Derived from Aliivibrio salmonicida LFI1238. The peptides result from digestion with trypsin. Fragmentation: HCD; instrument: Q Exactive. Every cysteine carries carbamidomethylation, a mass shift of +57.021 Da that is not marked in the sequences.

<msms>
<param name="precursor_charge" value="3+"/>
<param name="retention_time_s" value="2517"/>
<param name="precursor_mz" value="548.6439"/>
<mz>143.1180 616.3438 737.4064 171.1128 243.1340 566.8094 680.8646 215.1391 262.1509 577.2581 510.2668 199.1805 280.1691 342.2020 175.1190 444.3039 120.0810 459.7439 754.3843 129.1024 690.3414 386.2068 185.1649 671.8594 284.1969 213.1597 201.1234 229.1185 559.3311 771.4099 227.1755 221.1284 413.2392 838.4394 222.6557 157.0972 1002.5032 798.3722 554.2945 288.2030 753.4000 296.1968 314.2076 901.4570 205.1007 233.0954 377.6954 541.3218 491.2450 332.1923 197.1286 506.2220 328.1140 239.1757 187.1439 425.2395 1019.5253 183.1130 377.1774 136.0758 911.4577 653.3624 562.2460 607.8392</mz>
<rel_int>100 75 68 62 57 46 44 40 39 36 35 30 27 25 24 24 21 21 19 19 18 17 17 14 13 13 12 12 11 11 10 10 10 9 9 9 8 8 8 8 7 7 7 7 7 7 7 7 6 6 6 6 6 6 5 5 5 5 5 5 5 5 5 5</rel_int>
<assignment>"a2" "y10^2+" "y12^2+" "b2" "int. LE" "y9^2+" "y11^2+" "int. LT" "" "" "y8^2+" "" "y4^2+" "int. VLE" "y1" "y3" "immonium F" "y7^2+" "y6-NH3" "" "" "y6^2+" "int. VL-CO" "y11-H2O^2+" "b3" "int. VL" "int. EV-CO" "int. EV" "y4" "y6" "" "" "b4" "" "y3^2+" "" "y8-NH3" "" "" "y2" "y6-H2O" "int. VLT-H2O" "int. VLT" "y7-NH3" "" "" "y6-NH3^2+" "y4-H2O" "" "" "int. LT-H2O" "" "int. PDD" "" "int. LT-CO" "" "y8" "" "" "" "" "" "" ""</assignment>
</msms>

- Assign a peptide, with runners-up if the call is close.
  AVLEVLTFPDDRLR
Estimated confidence: high
Likely interfering peptide: TPINQVANIIAEDSR, 3+, precursor 547.63. Ions: 262.1509 [y2], 377.1774 [y3], 506.2220 [y4], 554.2945 [b5], 577.2581 [y5], 653.3624 [b6], 690.3414 [y6], 838.4394 [b8]